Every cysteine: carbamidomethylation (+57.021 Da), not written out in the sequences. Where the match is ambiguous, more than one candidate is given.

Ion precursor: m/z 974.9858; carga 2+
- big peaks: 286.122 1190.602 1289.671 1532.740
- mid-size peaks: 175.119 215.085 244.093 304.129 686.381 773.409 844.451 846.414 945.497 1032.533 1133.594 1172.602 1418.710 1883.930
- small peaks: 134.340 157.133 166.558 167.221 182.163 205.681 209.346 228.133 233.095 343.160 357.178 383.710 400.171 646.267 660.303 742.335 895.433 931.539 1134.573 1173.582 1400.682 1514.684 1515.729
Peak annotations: 175.119 = y1 +R, 686.381 = y6, 773.409 = y7 +S, 844.451 = y8 +A, 945.497 = y9 +T, 1032.533 = y10 +S, 1133.594 = y11 +T, 1190.602 = y12 +G, 1289.671 = y13 +V, 1418.710 = y14 +E, 233.095 = b2 +MT, 304.129 = b3 +A, 660.303 = b6 +INE, 1532.740 = b16, 1172.602 = y12-H2O, 1173.582 = y12-NH3, 1400.682 = y14-H2O, 215.085 = b2-H2O, 286.122 = b3-H2O, 742.335 = b7-NH3, 228.133 = int. IN, 244.093 = int. NE, 343.160 = int. NEV, 357.178 = int. INE
What it could be: {"MTAINEVGTSTASPTAIER": 0.99}
Calculated monoisotopic mass: 1947.9572 Da; Matched intensity: 87%; Cleavages seen: 13 of 18; Precursor neutral mass: 1947.957 Da; Order not shown by the fragments: M1-T2, I4-N5, P14-A16, I17-E18

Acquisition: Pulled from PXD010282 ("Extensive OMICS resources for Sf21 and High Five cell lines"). Species in the dataset: Spodoptera frugiperda and Trichoplusia ni. Experimental condition: strain: High Five; material: cells; extract: tryptic peptides, high pH reversed-phase prefractionated; method: MaxQuant Andromeda peak list, HCD FTMS. The peptides result from digestion with trypsin. Fragment m/z values are singly charged equivalents where a charge could be assigned, and as recorded otherwise.